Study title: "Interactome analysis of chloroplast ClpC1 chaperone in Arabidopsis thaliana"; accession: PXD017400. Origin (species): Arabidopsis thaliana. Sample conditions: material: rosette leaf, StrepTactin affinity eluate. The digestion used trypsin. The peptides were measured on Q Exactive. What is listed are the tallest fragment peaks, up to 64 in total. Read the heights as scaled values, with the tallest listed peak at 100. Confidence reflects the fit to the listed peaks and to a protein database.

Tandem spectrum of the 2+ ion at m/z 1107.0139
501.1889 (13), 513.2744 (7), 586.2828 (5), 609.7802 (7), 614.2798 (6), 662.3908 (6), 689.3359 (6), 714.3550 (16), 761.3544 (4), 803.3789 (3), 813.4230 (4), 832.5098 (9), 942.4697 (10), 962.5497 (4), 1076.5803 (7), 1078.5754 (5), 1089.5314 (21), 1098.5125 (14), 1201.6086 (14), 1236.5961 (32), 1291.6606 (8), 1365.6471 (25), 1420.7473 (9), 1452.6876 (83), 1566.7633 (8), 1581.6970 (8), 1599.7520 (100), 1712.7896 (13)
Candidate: (+27.99)-NKDDIFSEFFEVSNPSGPR
Reliability: 0.70
Other candidates: NK(+27.99)DDIFSEFFEVSNPSGPR (0.20)
The fragments leave the site open.
Protein match: At2g20550 (At2g20550, Q9SIL4)
Peak labels for the first candidate: 1599.7520 is y14; 1452.6876 is y13; 1236.5961 is y11; 1365.6471 is y12; 1089.5314 is y10; 714.3550 is y7; 1098.5125 is precursor-NH3^2+; 501.1889 is b4; 942.4697 is y9; 513.2744 is y5; 614.2798 is b5; 586.2828 is a5; 813.4230 is y8; 761.3544 is b6